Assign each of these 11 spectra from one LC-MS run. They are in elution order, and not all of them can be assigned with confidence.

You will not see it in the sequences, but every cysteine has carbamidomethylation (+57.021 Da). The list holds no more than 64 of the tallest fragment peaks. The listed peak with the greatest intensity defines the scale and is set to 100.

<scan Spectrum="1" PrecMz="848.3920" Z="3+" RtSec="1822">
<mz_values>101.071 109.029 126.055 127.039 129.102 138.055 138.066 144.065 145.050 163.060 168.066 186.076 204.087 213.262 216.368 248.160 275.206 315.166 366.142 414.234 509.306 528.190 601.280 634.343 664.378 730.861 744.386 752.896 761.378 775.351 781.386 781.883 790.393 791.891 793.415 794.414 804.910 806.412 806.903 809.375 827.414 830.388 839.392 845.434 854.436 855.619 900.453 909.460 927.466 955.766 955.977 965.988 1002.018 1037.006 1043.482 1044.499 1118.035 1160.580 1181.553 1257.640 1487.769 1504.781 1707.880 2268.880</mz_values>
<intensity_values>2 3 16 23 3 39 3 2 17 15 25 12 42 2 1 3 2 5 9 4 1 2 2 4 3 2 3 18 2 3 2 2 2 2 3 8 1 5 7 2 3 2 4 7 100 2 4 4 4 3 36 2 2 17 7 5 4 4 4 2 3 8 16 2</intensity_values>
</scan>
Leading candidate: VSQVLHEGGHN(HexNAc2Hex3Fuc1)VTK (0.90)
Intensity explained: 66%
Peak labels: 101.071 immonium Q; 129.102 y1-H2O+; 138.055 oxonium HexNAc fragment; 144.065 oxonium HexNAc fragment; 168.066 oxonium HexNAc-2H2O; 186.076 oxonium HexNAc-H2O; 204.087 oxonium HexNAc; 248.160 y2+; 315.166 b3+; 366.142 oxonium HexHexNAc; 414.234 b4+; 509.306 b5-H2O+; 528.190 oxonium Hex2HexNAc; 664.378 b6+; 752.896 Y0++; 793.415 b7+; 854.436 Y1++; 927.466 Y1+Fuc++; 955.977 Y2++; 1037.006 Y3++; 1118.035 Y4++; 1257.640 b12+; 1504.781 Y0+; 1707.880 Y1+

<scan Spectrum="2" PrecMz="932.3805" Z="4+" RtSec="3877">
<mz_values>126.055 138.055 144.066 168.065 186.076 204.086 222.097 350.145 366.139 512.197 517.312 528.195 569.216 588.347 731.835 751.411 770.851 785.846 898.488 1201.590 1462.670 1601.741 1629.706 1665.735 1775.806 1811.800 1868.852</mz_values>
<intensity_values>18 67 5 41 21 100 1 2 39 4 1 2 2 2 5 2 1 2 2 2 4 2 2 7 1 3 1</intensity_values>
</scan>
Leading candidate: NM(ox)SSEFYATQLR with an N-glycan of about 2264 Da, composition not settled (0.90)
Peak labels: 138.055 oxonium HexNAc fragment; 144.066 oxonium HexNAc fragment; 168.065 oxonium HexNAc-2H2O; 186.076 oxonium HexNAc-H2O; 204.086 oxonium HexNAc; 366.139 oxonium HexHexNAc; 512.197 oxonium HexHexNAcFuc; 517.312 y4+; 528.195 oxonium Hex2HexNAc; 588.347 y5+; 731.835 Y0++; 751.411 y6+; 898.488 y7+; 1201.590 y10+; 1462.670 Y0+; 1665.735 Y1+; 1811.800 Y1+Fuc+; 1868.852 Y2+

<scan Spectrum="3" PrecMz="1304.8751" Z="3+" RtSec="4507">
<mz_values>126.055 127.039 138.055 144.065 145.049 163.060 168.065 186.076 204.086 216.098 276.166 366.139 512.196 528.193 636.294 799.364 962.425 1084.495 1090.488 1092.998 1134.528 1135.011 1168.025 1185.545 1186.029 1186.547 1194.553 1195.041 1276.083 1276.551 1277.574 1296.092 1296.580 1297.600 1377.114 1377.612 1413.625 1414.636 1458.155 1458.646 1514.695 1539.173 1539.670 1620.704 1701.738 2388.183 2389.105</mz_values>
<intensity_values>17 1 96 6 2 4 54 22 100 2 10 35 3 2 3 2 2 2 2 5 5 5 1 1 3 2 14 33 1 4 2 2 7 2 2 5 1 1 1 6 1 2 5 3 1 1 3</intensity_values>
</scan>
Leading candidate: SQLVN(HexNAc3Hex6Fuc1)ETHWQYYGTSDTR (0.90)
Intensity explained: 79%
Peak labels: 138.055 oxonium HexNAc fragment; 144.065 oxonium HexNAc fragment; 168.065 oxonium HexNAc-2H2O; 186.076 oxonium HexNAc-H2O; 204.086 oxonium HexNAc; 216.098 b2+; 276.166 y2+; 366.139 oxonium HexHexNAc; 512.196 oxonium HexHexNAcFuc; 528.193 oxonium Hex2HexNAc; 636.294 y6+; 799.364 y7+; 962.425 y8+; 1090.488 y9+; 1092.998 Y0++; 1194.553 Y1++; 1276.551 y10+; 1296.092 Y2++; 1377.114 Y3++; 1377.612 Y3++ iso1; 1413.625 y11+; 1414.636 y11+ iso1; 1458.155 Y4++; 1514.695 y12+; 1539.173 Y5++; 1539.670 Y5++ iso1

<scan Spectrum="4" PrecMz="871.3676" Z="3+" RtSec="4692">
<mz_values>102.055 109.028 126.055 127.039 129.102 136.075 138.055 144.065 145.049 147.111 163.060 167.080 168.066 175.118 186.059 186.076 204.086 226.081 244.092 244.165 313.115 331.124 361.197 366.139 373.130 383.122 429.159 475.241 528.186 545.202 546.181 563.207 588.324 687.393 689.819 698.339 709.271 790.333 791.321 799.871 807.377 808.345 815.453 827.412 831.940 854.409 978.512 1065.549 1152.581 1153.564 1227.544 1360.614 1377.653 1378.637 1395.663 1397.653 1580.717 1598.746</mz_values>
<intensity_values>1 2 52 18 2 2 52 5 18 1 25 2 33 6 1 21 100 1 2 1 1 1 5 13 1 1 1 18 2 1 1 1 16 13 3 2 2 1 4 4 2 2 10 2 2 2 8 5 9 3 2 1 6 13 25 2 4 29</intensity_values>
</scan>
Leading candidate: EN(HexNAc2Hex5)SSYQVINWR (0.90)
Intensity explained: 70%
Peak labels: 102.055 a1+; 136.075 immonium Y; 138.055 oxonium HexNAc fragment; 144.065 oxonium HexNAc fragment; 168.066 oxonium HexNAc-2H2O; 175.118 y1+; 186.076 oxonium HexNAc-H2O; 204.086 oxonium HexNAc; 226.081 b2-H2O+; 244.092 b2+; 313.115 b3-H2O+; 331.124 b3+; 361.197 y2+; 366.139 oxonium HexHexNAc; 475.241 y3+; 528.186 oxonium Hex2HexNAc; 563.207 b5-H2O+; 588.324 y4+; 687.393 y5+; 698.339 Y0++; 709.271 b6+; 790.333 b7-H2O+; 791.321 b7-NH3+; 799.871 Y1++; 808.345 b7+; 815.453 y6+; 978.512 y7+; 1065.549 y8+; 1152.581 y9+; 1395.663 Y0+; 1598.746 Y1+

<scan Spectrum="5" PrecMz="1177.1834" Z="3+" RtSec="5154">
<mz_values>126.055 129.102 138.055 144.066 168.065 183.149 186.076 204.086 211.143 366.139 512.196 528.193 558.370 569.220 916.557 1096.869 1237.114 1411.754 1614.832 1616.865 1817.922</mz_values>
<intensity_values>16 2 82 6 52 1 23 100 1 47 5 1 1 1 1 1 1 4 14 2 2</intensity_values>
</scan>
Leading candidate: unidentified

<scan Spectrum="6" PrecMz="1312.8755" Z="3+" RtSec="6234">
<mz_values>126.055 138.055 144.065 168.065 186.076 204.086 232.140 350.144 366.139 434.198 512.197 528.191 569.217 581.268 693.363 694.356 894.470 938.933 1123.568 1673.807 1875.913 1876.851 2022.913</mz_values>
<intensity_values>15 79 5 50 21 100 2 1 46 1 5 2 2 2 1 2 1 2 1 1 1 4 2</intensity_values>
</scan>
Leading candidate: unknown

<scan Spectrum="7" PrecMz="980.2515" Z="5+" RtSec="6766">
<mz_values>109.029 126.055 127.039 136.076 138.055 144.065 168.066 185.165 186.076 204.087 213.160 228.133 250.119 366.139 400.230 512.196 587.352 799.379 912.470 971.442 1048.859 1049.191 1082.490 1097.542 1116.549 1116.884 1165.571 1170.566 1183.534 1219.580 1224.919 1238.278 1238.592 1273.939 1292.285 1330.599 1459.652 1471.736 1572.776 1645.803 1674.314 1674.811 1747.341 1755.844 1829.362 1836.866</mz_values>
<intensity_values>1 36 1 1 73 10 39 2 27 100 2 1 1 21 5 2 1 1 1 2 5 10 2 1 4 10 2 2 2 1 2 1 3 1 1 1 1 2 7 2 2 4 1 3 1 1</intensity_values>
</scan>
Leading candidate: VLINFFVGTDDKNSTQHIIHFDQPR plus an N-glycan near 1956 Da; its composition is open (0.90)
Peak labels: 138.055 oxonium HexNAc fragment; 144.065 oxonium HexNAc fragment; 168.066 oxonium HexNAc-2H2O; 185.165 a2+; 186.076 oxonium HexNAc-H2O; 204.087 oxonium HexNAc; 213.160 b2+; 228.133 internal IN; 366.139 oxonium HexHexNAc; 400.230 y3+; 512.196 oxonium HexHexNAcFuc; 587.352 b5+; 799.379 y6+; 912.470 y7+; 1048.859 Y1+++; 1049.191 Y1+++ iso1; 1097.542 Y1+Fuc+++; 1116.549 Y2+++; 1116.884 Y2+++ iso1; 1170.566 Y3+++; 1572.776 Y1++; 1645.803 Y1+Fuc++; 1674.314 Y2++; 1674.811 Y2++ iso1; 1747.341 Y2+Fuc++

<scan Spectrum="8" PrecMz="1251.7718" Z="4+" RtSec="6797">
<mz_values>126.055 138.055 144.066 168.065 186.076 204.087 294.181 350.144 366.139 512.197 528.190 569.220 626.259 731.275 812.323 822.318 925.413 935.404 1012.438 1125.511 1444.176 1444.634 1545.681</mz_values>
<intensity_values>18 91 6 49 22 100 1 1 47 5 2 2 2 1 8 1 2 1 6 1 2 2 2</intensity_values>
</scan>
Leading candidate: none found

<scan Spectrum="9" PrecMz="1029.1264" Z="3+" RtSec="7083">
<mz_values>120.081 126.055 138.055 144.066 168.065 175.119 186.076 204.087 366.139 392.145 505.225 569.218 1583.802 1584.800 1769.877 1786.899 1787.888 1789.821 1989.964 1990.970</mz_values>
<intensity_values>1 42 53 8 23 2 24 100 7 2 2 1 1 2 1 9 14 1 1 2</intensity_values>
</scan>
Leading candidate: EDFLIYSLN(HexNAc5Hex3)NSLR (0.90)
Intensity explained: 85%
Peak labels: 120.081 immonium F; 138.055 oxonium HexNAc fragment; 144.066 oxonium HexNAc fragment; 168.065 oxonium HexNAc-2H2O; 175.119 y1+; 186.076 oxonium HexNAc-H2O; 204.087 oxonium HexNAc; 366.139 oxonium HexHexNAc; 392.145 b3+; 505.225 b4+; 1583.802 Y0+; 1584.800 Y0+ iso1; 1786.899 Y1+; 1787.888 Y1+ iso1; 1989.964 Y2+; 1990.970 Y2+ iso1

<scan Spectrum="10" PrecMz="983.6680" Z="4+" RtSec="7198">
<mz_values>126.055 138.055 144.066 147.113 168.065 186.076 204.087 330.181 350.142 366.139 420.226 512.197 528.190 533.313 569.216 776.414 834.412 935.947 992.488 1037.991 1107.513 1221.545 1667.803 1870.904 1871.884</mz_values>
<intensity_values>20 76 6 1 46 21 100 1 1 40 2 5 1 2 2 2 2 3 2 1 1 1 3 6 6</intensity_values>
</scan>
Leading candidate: FSLVNDSEGWLCIK carrying about 2264 Da of N-glycan of unsettled composition (0.90)
Peak labels: 138.055 oxonium HexNAc fragment; 144.066 oxonium HexNAc fragment; 147.113 y1+; 168.065 oxonium HexNAc-2H2O; 186.076 oxonium HexNAc-H2O; 204.087 oxonium HexNAc; 330.181 b3-H2O+; 366.139 oxonium HexHexNAc; 420.226 y3+; 512.197 oxonium HexHexNAcFuc; 528.190 oxonium Hex2HexNAc; 533.313 y4+; 776.414 y6+; 834.412 Y0++; 935.947 Y1++; 992.488 y8+; 1107.513 y9+; 1221.545 y10+; 1667.803 Y0+; 1870.904 Y1+

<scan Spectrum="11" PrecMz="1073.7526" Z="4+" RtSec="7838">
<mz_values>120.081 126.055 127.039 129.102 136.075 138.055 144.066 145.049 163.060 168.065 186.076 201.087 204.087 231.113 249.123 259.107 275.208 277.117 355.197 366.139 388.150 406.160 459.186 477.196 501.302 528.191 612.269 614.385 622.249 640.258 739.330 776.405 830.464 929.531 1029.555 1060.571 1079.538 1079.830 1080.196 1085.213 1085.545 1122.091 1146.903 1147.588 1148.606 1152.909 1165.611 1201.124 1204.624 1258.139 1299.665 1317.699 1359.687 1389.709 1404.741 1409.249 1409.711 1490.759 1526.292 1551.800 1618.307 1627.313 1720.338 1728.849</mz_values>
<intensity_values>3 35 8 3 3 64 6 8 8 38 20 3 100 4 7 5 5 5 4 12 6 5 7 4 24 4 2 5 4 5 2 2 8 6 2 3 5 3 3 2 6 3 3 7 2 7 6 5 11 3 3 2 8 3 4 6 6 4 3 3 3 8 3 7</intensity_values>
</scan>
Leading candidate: EFEAYVNASGEHGIVVFSLGSMVSEIPEKK carrying about 1038 Da of N-glycan of unsettled composition (0.90)
Peak labels: 120.081 immonium F; 129.102 y1-H2O+; 136.075 immonium Y; 138.055 oxonium HexNAc fragment; 144.066 oxonium HexNAc fragment; 168.065 oxonium HexNAc-2H2O; 186.076 oxonium HexNAc-H2O; 201.087 internal EA; 204.087 oxonium HexNAc; 249.123 a2+; 259.107 b2-H2O+; 275.208 y2+; 277.117 b2+; 355.197 internal PEK; 366.139 oxonium HexHexNAc; 388.150 b3-H2O+; 406.160 b3+; 459.186 b4-H2O+; 477.196 b4+; 501.302 y4+; 528.191 oxonium Hex2HexNAc; 612.269 a5+; 614.385 y5+; 622.249 b5-H2O+; 640.258 b5+; 739.330 b6+; 776.405 y14++; 830.464 y7+; 929.531 y8+; 1060.571 y9+; 1085.213 Y0+++; 1085.545 Y0+++ iso1; 1122.091 y21++; 1147.588 y10+; 1152.909 Y1+++; 1165.611 y22++; 1201.124 y23++; 1204.624 y11+; 1258.139 y24++; 1317.699 y12+; 1404.741 y13+; 1551.800 y14+; 1627.313 Y0++; 1728.849 Y1++

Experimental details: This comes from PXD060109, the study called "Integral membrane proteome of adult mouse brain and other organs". The sample material stems from Mus musculus. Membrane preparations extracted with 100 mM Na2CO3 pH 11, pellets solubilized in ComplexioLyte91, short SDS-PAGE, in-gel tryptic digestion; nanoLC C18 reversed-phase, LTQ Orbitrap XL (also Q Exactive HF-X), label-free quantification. Sample details: genotype: wild type; material: kidney; extract: integral membrane fraction (carbonate-extracted); time: adult. Proteolysis was carried out with trypsin.